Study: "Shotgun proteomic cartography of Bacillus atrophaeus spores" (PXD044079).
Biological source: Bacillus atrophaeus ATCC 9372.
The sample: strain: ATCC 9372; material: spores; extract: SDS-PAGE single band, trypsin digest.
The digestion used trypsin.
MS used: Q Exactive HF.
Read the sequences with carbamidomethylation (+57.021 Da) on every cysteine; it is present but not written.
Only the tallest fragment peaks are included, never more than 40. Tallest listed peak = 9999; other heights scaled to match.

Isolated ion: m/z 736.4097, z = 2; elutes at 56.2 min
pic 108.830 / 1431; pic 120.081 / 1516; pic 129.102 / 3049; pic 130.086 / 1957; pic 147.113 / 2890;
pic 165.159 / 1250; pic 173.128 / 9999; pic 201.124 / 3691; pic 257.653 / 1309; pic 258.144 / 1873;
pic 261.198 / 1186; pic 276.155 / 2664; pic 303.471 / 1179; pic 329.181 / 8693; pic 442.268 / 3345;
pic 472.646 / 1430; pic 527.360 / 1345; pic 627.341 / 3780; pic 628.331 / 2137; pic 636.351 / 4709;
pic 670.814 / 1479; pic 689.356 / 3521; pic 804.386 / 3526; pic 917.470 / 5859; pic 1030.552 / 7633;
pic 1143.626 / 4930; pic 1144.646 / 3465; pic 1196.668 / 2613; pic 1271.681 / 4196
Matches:
1) TVQLLIDRQEEK, firm
Modifications: none
Chemical formula: C63H110N18O22
Calculated mass: 1470.8042 Da
Protein: Fusion methylase and nucleotide pyrophosphohydrolase (BATR1942_18900, A0ABM5M3G4)
Precursor neutral mass: 1470.805 Da
Identified fragments: y(1)-H2O+ = 129.102 | y(1)-NH3+ = 130.086 | y(1)+ = 147.113 | a(2)+ = 173.128 | b(2)+ = 201.124 | y(2)-H2O+ = 258.144 | y(2)+ = 276.155 | b(3)+ = 329.181 | b(4)+ = 442.268 | y(10)-H2O++ = 627.341 | y(10)++ = 636.351 | y(5)+ = 689.356 | y(6)+ = 804.386 | y(7)+ = 917.470 | y(8)+ = 1030.552 | y(9)+ = 1143.626 | b(10)+ = 1196.668 | y(10)+ = 1271.681